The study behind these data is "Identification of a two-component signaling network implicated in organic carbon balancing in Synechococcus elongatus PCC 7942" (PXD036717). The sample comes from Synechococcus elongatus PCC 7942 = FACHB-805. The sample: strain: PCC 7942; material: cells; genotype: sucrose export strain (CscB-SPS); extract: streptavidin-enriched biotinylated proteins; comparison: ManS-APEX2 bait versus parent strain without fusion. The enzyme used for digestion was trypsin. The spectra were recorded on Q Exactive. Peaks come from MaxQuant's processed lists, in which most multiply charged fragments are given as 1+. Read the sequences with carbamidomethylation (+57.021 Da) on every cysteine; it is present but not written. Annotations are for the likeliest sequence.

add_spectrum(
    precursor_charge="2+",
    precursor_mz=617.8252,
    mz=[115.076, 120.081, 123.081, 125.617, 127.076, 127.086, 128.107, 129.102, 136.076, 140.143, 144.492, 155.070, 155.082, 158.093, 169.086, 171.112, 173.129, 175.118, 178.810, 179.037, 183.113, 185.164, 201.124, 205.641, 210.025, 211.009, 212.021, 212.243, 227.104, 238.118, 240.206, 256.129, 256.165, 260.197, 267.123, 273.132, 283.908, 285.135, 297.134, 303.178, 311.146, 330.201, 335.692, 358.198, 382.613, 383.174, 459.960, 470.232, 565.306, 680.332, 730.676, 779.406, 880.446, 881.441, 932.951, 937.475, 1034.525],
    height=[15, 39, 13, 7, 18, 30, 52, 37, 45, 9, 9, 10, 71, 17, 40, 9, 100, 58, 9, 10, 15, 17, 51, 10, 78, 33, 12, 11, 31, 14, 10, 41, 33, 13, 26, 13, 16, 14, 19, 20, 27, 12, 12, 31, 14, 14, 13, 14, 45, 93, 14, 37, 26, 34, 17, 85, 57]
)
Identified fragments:
- imm(Y), 136.08
- y_1-NH3, 158.09
- a_2, 173.13
- y_1, 175.12
- b_2-H2O, 183.11
- b_2, 201.12
- internal TPG-H2O, 238.12
- internal TPG, 256.13
- y_4, 565.31
- y_5, 680.33
- y_6, 779.41
- y_7, 880.45
- y_8, 937.48
- y_9, 1034.53
Top hit: VTPGTVDNYLR 0.99
Modifications: none; Calculated monoisotopic mass: 1233.6354 Da; Precursor error: +0.4 ppm; Bonds covered: 7 of 10; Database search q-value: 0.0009; From protein: SynR (synR, Q31KD0); Protein positions: 91-101; Organism: Synechococcus elongatus; Precursor neutral mass: 1233.636 Da